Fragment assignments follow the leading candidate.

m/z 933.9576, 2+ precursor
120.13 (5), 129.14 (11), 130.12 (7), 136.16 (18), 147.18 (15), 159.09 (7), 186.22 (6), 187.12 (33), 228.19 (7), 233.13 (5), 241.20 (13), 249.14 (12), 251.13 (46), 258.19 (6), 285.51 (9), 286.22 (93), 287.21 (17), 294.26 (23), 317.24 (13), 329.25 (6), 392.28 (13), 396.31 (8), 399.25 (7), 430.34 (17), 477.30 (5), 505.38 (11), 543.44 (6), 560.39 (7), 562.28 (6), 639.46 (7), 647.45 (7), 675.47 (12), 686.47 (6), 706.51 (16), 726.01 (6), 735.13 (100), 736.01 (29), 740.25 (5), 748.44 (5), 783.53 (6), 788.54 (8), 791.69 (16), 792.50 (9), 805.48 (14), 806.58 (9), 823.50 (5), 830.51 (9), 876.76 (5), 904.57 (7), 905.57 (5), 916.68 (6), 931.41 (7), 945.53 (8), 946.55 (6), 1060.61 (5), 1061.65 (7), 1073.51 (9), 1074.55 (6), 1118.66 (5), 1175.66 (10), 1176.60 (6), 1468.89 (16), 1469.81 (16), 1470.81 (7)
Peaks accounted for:
147.18: y1 +K
294.26: y2 +F
830.51: y6
945.53: y7 +D
1073.51: y8 +K
686.47: y11^2 +GLQ
1468.89: y12 +P
735.13: y12^2
791.69: y13^2 +I
876.76: y15^2 +AV
187.12: b2 +DA
286.22: b3 +V
399.25: b4 +I
129.14: y1-18
392.28: y3-17
726.01: y12-18^2
904.57: b9-18
159.09: a2
258.19: a3
120.13: F immonium
136.16: Y immonium
946.55: y7+i
1074.55: y8+i
1469.81: y12+i
Possible sequences:
  DAVIPGLQKDYEEDFK (confidence 50%)
  DAVIPGIQKDYEEDFK (confidence 50%)
The I/L forms fit the peaks equally well.
Observed mass: 1865.901 Da

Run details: The digesting enzyme was trypsin. Acquisition details: instrument Orbitrap Fusion, fragmentation HCD. Fragment masses are of low resolution, good to about 0.5 m/z.